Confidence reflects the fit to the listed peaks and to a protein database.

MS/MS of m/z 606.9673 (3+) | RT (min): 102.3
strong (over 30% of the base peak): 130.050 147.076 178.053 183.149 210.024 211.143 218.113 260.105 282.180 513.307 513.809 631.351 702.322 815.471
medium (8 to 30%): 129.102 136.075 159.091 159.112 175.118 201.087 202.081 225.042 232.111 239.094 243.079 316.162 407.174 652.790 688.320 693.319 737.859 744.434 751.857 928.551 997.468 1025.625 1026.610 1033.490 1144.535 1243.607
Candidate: VC[+57.0215]FVKFHDPDSAVVAQ (confidence 90%)
PTMs: carbamidomethylation on C2
Elemental formula: C82H123N21O24S
Theoretical neutral mass: 1817.8771 Da
Precursor error: +1.7 ppm
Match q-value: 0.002
Order taken from the database: V1-C2, V4-D8, P9-A12
Identified fragments: 130.050 = y1-NH3, 147.076 = y1, 201.087 = y2-NH3, 218.113 = y2, 232.111 = a2, 260.105 = b2, 407.174 = b3, 693.319 = b12-H2O^2, 702.322 = b12^2, 751.857 = b13^2, 1033.490 = b8

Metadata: Species in the dataset: Homo sapiens and Mus musculus. Cleavage enzyme: trypsin. The experiment used Q Exactive as its mass spectrometer.